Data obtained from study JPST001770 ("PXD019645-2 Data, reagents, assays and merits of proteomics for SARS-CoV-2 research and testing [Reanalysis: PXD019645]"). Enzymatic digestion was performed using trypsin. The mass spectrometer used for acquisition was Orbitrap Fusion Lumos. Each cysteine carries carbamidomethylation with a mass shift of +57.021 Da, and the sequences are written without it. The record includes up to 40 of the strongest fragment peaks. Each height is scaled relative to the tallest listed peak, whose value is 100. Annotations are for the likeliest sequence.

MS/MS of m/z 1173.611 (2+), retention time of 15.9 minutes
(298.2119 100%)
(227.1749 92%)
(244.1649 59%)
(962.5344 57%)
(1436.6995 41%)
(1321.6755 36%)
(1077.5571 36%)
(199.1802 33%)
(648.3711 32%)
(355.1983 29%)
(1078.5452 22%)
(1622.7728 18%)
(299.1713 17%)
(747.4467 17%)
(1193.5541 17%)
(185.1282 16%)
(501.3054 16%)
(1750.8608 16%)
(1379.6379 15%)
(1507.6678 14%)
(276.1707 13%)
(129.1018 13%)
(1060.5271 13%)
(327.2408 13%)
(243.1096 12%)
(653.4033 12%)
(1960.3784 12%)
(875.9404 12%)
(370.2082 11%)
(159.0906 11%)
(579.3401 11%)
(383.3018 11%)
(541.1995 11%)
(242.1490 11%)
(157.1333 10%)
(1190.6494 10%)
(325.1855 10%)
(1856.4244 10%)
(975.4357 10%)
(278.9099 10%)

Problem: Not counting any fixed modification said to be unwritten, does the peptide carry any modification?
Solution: None to report.

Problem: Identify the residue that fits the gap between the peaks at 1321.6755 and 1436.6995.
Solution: The gap comes to 115.0240. The residue that fits is aspartate (D), residue mass 115.0269.

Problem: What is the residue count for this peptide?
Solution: Its length is 21 residues.

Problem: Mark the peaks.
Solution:
129.1018 y1-H2O
157.1333 internal LA-CO
159.0906 imm. W
185.1282 internal LA
199.1802 a2
227.1749 b2
242.1490 internal ALG
243.1096 internal GQG
244.1649 y2
276.1707 internal FK
298.2119 b3
299.1713 internal LGQ
355.1983 y3-H2O
370.2082 internal ALGQ
501.3054 y4
579.3401 b6-NH3
648.3711 y5
653.4033 b7
747.4467 y6
875.9404 y15^2+
962.5344 y8
1060.5271 y19^2+
1077.5571 y9
1190.6494 y10
1321.6755 y11
1436.6995 y12
1622.7728 y13
1750.8608 y15

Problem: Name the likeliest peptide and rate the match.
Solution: LLALGQGAWDMIDSQVFKEPK 99%